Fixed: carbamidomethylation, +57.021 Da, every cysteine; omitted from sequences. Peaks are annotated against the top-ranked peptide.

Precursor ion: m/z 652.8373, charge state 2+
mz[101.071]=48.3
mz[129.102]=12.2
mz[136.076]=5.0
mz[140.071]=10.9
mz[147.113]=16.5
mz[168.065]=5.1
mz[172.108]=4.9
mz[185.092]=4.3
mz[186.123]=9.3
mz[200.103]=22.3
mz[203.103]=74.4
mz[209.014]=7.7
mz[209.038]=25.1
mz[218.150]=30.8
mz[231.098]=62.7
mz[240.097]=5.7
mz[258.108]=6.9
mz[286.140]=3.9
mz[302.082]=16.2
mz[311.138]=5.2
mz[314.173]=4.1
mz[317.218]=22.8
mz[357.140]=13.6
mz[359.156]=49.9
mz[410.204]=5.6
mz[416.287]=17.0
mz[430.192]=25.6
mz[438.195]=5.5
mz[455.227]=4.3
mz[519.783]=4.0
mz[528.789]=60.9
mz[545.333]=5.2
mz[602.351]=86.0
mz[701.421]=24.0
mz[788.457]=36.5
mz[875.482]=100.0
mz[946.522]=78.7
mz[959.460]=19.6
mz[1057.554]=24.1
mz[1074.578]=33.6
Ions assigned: y1+ 147.113, y2+ 218.150, y3+ 317.218, y4+ 416.287, y5+ 545.333, y6+ 602.351, y7+ 701.421, y8+ 788.457, y9+ 875.482, y10+ 946.522, y11+ 1074.578, b2+ 231.098, b3+ 359.156, b4+ 430.192, y1-H2O+ 129.102, y11-NH3+ 1057.554, y11-H2O++ 528.789, a2+ 203.103, QA-CO internal 172.108, QA internal 200.103, EQ-H2O internal 240.097, EQ internal 258.108, VGE internal 286.140, immonium Q 101.071
Peptide: TEQASSVGEVVAK
P(correct): 99%
Elemental formula: C54H93N15O22; Calculated mass: 1303.6620 Da; Precursor mass error: -1.5 ppm; Share of listed intensity explained: 85%; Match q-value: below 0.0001; Neutral mass: 1303.660 Da; Stretches of unproven order: T1-E2

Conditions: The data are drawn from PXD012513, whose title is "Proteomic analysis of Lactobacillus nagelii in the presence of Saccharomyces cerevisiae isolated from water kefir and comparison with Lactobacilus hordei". Digestion was done with trypsin. The instrument was Q Exactive HF, and the fragmentation method was HCD.